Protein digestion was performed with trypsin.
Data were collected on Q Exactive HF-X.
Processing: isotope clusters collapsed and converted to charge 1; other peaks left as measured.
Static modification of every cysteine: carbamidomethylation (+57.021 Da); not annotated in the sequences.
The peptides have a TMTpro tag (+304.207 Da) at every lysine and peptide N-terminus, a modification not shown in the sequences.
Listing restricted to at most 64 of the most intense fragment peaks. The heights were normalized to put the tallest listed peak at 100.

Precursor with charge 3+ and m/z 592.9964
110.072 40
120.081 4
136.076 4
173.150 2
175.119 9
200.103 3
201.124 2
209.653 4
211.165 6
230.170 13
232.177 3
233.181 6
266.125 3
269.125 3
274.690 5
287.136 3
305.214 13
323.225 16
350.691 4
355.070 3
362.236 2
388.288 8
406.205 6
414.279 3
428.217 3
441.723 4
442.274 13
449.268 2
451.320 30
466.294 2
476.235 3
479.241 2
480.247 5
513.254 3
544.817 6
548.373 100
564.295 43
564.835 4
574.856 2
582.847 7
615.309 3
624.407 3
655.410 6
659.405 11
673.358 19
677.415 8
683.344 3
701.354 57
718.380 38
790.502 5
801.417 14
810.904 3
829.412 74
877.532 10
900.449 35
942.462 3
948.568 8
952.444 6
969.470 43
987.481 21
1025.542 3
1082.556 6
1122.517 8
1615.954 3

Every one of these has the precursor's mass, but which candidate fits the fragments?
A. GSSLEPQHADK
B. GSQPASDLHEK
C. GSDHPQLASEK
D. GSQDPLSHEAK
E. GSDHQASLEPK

E, sequence GSDHQASLEPK. Matched b and y ion counts: 3 for A, 3 for B, 5 for C, 3 for D and 15 for E.

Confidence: confident, 99%
Identified fragments: immonium H (110.072), int QA (200.103), int SL (201.124), int HQ (266.125), int QAS-H2O (269.125), y2++ (274.690), int QAS (287.136), intact tag (305.214), b1+ (362.236), b5-H2O++ (406.205), b6-H2O++ (441.723), b2+ (449.268), y1+ (451.320), y2+ (548.373), b3+ (564.295), b9++ (615.309), y3-H2O+ (659.405), a4+ (673.358), y3+ (677.415), b4-H2O+ (683.344), b4+ (701.354), y4+ (790.502), a5+ (801.417), b5+ (829.412), y5+ (877.532), b6+ (900.449), y6+ (948.568), b7-H2O+ (969.470), b7+ (987.481), b8-H2O+ (1082.556)